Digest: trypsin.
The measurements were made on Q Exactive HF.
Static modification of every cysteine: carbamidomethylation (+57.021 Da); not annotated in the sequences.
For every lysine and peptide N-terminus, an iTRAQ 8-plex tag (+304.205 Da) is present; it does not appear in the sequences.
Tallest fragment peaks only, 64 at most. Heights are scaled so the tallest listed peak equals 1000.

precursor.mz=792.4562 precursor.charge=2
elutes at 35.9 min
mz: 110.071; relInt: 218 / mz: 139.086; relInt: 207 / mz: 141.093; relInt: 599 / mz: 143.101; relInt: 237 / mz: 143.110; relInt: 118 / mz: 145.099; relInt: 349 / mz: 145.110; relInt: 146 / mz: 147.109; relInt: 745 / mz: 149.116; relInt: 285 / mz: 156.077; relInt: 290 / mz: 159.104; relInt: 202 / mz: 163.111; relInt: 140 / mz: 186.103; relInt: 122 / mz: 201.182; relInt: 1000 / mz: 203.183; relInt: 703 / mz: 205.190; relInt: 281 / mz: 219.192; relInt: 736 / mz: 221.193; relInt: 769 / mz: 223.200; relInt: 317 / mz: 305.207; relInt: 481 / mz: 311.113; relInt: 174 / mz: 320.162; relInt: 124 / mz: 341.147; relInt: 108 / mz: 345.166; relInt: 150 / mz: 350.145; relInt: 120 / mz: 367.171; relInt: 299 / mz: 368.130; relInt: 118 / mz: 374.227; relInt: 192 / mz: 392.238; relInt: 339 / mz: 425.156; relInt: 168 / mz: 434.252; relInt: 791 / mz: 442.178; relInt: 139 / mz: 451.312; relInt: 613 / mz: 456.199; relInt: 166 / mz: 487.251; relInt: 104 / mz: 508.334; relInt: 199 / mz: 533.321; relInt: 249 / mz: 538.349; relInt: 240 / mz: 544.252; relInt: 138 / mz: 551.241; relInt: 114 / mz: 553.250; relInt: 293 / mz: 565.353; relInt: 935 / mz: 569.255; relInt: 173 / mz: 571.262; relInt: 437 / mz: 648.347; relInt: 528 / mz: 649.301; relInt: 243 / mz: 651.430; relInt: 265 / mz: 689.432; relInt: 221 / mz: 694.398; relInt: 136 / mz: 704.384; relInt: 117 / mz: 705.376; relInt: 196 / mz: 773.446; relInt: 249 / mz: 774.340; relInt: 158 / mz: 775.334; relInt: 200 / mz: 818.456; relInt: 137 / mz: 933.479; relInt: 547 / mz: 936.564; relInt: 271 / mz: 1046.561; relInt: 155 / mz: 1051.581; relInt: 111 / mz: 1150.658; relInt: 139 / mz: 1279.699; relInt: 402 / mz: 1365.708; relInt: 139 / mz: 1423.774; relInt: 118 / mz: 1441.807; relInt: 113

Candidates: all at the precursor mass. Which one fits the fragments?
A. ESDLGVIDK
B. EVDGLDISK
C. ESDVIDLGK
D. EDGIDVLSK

Best fit: B
Count the b and y ions that match: 3 for A, 13 for B, 4 for C and 7 for D.

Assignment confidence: almost certain
Annotated peaks:
b1: 434.252
y1: 451.312
b2: 533.321
y2: 538.349
b3: 648.347
y3: 651.430
b4: 705.376
b5: 818.456
b6: 933.479
y6: 936.564
b7: 1046.561
y7: 1051.581
y8: 1150.658